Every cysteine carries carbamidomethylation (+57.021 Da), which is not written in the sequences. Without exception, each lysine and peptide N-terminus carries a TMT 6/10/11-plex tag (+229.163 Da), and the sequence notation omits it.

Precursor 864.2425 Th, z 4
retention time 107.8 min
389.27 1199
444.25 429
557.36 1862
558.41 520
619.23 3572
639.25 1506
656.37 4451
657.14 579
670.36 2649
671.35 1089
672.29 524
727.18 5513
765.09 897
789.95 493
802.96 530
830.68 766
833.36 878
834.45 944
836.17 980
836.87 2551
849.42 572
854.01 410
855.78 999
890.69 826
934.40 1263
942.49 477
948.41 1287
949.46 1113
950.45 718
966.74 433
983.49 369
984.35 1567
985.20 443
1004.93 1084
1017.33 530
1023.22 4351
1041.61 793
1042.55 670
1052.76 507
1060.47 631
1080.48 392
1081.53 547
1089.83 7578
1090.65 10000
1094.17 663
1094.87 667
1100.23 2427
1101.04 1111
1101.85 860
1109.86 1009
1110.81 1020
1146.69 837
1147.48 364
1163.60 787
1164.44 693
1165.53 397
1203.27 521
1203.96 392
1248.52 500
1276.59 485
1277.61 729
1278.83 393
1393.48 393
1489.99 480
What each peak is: y3 +LTR (389.27), y8^2 (619.23), y11^2 +AKD (890.69), y12^2 +S (934.40), y13^2 +V (983.49), y13^3 (656.37), y15^3 +PD (727.18), y17^2 +NL (1203.27), y18^3 +T (836.17), b2 +TI (444.25), b3 +I (557.36), b4 +L (670.36), b5 +Y (833.36), b6 +D (948.41), b8 +TN (1163.60), b9 +L (1276.59), b16^2 (1109.86), b20^3 (984.35), y6-18 (942.49), y15^2 or y7 (1089.83), b3 M+1 (558.41), b4 M+1 (671.35), b8 M+1 (1164.44)
Peptide: TIILYDTNLPDVSAKDFEKVDLTR [very high]
From protein: Ketohexokinase (Khk, P97328); Position in protein: 109-132; Species: Mus musculus; Order not shown by the fragments: T1-I2, P10-D11, A14-D16, F17-V20, L22-R24

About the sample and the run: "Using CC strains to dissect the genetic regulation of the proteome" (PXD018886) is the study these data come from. Species of origin: Mus musculus. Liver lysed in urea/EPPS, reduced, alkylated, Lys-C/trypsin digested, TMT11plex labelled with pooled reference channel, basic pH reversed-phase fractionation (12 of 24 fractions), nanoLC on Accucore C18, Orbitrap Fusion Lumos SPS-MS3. Recorded for this sample: material: liver; strain: Collaborative Cross inbred strains (mixed); mixed: 10 Collaborative Cross mice of both sexes plus pooled reference channel. For digestion, trypsin was used. Fragmentation: CID; instrument: Orbitrap Fusion Lumos. Fragments were measured at unit resolution, so match them within 0.5 m/z.